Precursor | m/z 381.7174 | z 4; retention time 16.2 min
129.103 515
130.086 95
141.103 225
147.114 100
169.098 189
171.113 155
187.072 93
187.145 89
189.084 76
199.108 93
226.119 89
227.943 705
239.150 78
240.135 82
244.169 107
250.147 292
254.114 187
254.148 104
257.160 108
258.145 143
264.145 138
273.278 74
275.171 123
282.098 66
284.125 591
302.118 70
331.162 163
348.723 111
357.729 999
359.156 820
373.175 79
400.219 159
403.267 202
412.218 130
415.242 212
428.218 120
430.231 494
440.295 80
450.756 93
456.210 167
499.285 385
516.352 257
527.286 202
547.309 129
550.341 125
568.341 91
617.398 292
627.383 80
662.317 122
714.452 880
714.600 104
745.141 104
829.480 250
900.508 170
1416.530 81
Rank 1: VKDSPPADPTIKQK (secure, 99%)
Calculated mass: 1522.8355 Da | Precursor error: +3.3 ppm | Measured neutral mass: 1522.840 Da
Peak identities: 129.103 y1-H2O, 130.086 y1-NH3, 141.103 internal-PA-CO, 147.114 y1, 169.098 internal-PA, 171.113 internal-PT-CO, 187.072 internal-AD, 199.108 internal-PT, 257.160 y2-H2O, 258.145 y2-NH3, 264.145 b5^2+, 275.171 y2, 284.125 internal-PAD, 331.162 internal-KDS, 348.723 y6-H2O^2+, 357.729 y6^2+, 403.267 y3, 412.218 b4-H2O, 415.242 y7^2+, 430.231 b4, 450.756 y8^2+, 499.285 y9^2+, 516.352 y4, 527.286 b5, 617.398 y5, 714.452 y6, 829.480 y7, 900.508 y8

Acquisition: The study covers Mus musculus and Heterocephalus glaber. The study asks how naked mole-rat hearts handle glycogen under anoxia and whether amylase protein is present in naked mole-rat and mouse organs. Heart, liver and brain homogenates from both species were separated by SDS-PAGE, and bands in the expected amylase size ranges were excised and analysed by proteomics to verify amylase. Sample conditions: extract: in-gel tryptic digest. Enzyme: trypsin. Fragmentation: HCD; instrument: Orbitrap Exploris 480.